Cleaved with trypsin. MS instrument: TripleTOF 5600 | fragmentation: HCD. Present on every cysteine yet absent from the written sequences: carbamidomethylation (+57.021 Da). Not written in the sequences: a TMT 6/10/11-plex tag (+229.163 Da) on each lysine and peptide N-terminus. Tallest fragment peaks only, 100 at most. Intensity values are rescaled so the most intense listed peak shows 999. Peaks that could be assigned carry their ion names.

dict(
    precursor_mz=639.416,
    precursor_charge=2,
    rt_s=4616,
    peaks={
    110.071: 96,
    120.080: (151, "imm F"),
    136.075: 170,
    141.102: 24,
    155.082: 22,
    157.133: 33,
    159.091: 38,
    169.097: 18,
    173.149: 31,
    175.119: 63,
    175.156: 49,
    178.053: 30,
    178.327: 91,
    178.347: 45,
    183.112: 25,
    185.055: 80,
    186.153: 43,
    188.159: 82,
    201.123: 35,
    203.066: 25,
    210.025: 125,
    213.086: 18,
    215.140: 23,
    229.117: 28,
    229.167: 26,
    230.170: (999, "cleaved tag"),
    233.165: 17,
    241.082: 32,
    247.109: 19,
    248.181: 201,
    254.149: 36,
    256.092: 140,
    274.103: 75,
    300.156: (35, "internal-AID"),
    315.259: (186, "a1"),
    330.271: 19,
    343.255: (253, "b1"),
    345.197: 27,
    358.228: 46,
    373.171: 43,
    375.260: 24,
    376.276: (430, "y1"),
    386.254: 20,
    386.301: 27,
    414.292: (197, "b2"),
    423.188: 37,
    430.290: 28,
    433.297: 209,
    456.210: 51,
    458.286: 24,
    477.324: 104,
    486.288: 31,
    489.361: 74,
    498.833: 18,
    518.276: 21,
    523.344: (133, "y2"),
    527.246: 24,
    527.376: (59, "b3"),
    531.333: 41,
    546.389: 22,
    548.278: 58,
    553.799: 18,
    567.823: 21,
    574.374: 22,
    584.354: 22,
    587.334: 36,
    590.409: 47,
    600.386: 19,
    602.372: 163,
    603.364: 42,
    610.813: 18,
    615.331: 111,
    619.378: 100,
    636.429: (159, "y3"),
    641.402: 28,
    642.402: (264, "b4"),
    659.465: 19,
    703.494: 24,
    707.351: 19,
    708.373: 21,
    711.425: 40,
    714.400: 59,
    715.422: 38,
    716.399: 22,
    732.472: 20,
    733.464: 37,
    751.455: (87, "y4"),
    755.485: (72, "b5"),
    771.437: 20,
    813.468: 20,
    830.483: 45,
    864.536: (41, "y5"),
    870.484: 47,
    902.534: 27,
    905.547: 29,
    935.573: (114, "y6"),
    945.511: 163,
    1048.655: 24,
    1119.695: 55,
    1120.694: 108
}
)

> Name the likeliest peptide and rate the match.
- IAIDLFK, probability 99%

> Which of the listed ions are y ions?
y1, y2, y3, y4, y5 and y6.

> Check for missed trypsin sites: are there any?
It has none.

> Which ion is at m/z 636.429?
The ion at m/z 636.429 is y3, corresponding to the last 3 residues (LFK), charge 1+.